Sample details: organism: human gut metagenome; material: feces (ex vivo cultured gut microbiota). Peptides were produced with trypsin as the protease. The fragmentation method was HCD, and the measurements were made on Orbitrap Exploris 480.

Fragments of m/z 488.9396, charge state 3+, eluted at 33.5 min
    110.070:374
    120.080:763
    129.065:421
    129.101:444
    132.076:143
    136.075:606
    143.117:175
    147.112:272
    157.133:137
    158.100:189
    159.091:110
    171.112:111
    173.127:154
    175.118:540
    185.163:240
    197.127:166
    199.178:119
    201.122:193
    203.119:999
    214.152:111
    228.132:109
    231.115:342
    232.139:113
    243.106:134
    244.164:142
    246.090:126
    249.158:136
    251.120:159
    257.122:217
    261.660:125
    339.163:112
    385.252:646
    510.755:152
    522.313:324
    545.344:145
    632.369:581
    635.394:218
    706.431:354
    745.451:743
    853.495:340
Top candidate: GAQLNQFALHPLR [0.99]
PTMs: none
Molecular formula: C66H105N21O17
Monoisotopic mass: 1463.7997 Da
Error: -1.9 ppm
Share of listed intensity explained: 38%
Cleavages seen: 8 of 12
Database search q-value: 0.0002
Residues the ladder does not order: G1-A2, L4-Q6, P11-L12
Ion assignments: 110.070 imm. H, 120.080 imm. F, 129.065 b(2)+, 175.118 y(1)+, 257.122 b(3)+, 261.660 y(4)++, 385.252 y(3)+, 522.313 y(4)+, 635.394 y(5)+, 706.431 y(6)+, 853.495 y(7)+